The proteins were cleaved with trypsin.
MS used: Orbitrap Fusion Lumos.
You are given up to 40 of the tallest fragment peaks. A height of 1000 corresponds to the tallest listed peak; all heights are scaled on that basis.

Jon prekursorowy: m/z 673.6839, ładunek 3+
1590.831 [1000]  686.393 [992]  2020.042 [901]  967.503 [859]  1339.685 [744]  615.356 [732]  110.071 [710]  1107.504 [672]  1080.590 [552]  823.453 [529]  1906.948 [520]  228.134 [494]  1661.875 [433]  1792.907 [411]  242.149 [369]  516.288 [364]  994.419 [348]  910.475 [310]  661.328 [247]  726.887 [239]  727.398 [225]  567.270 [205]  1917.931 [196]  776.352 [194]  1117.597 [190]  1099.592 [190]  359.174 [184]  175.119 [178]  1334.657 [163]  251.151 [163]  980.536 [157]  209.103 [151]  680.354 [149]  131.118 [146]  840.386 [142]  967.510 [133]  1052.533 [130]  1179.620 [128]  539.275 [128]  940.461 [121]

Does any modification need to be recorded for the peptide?
Yes. Modification entry: carbamidomethylation on C7.

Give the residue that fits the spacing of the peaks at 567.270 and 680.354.
They sit 113.084 apart, and that matches leucine or isoleucine (L/I) (residue mass 113.084).

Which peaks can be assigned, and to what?
y1 = 175.119, y5 = 516.288, y6 = 615.356, y7 = 686.393, y8 = 823.453, y9 = 910.475, y10 = 967.510, y11 = 1080.590, y13 = 1339.685, y14²⁺ = 726.887, b2 = 228.134, b3 = 359.174, b5 = 567.270, b6 = 680.354, b7 = 840.386, b9 = 1052.533, a5 = 539.275, int. AH = 209.103, int. HL = 251.151, imm. H = 110.071

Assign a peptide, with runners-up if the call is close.
INMAHLC(cam)VIGSHAVNGVAR
P(correct): 0.99

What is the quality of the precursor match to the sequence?
Error in ppm: -0.2 (calculated m/z 673.6840).

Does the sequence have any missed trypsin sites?
None.

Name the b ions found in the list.
b2, b3, b5, b6, b7 and b9.

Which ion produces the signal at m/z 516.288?
At m/z 516.288: y5, corresponding to the last 5 residues (NGVAR), charge 1+.